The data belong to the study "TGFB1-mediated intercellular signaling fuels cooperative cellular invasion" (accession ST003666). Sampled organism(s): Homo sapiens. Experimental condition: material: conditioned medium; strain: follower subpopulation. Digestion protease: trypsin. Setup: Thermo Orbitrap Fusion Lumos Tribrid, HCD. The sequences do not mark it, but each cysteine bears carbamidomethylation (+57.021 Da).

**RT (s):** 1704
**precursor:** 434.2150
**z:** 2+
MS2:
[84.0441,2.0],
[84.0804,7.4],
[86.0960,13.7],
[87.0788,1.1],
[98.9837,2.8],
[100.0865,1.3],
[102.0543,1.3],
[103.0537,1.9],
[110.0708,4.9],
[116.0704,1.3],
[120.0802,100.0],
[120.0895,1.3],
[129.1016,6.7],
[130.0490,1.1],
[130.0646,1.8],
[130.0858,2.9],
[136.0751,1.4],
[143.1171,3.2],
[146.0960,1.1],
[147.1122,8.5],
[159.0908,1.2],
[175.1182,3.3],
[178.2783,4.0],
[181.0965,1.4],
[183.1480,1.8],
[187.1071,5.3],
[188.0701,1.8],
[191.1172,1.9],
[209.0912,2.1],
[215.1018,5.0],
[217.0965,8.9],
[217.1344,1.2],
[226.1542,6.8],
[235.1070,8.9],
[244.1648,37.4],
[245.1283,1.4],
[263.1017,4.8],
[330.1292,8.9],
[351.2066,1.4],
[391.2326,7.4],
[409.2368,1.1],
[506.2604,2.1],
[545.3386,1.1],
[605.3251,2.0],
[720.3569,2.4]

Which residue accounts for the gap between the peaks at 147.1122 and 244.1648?
The two peaks differ by 97.0526; this matches proline (P), residue mass 97.0528.

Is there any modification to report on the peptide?
No modification to report.

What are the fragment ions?
- immonium K-17, 84.0804
- immonium F, 120.0802
- y1-18, 129.1016
- y1-17, 130.0858
- y1, 147.1122
- internal DV-28, 187.1071
- internal DV, 215.1018
- internal FP-28, 217.1344
- y2-18, 226.1542
- a2, 235.1070
- y2, 244.1648
- internal FP, 245.1283
- b2, 263.1017
- internal DVD, 330.1292
- y3, 391.2326
- y4, 506.2604
- y5, 605.3251
- y6, 720.3569

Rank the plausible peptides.
FDVDFPK (0.99)

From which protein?
DnaJ homolog subfamily B member 11 (DNAJB11, Q9UBS4), residues 322 to 328.

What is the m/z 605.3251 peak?
That's y5 at m/z 605.3251, in other words the last 5 residues (VDFPK), charge 1+.

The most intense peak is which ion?
m/z 120.0802 is identified as immonium F, representing the immonium ion of phenylalanine.

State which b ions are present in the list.
b2.